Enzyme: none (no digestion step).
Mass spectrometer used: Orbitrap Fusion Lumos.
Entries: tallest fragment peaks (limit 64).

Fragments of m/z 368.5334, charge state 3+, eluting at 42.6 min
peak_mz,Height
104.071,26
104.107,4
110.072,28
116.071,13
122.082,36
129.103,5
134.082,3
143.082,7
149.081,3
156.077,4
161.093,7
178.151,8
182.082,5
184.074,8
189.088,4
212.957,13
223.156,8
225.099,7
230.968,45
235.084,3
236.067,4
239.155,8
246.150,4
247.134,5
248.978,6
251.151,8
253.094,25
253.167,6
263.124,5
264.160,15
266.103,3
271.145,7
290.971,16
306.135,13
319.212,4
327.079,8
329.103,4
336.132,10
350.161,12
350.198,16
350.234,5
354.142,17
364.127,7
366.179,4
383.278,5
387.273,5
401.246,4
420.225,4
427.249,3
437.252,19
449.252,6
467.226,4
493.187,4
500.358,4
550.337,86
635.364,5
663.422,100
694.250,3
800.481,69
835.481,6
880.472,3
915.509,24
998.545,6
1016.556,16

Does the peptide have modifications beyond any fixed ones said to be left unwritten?
None.

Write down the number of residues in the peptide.
Number of residues: 9.

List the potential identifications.
- STDHIIRVY [0.99]

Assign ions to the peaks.
663.422  y5
550.337  y4
800.481  y6
110.072  imm. H
253.094  internal DH
915.509  y7
437.252  y3
354.142  internal TDH
1016.556  y8
336.132  internal TDH-H2O
251.151  internal HI
223.156  internal HI-CO
225.099  internal DH-CO
161.093  a2
998.545  y8-H2O
449.252  y7-H2O++
182.082  y1
383.278  internal IIR
366.179  internal DHI
189.088  b2
467.226  internal TDHI
420.225  y3-NH3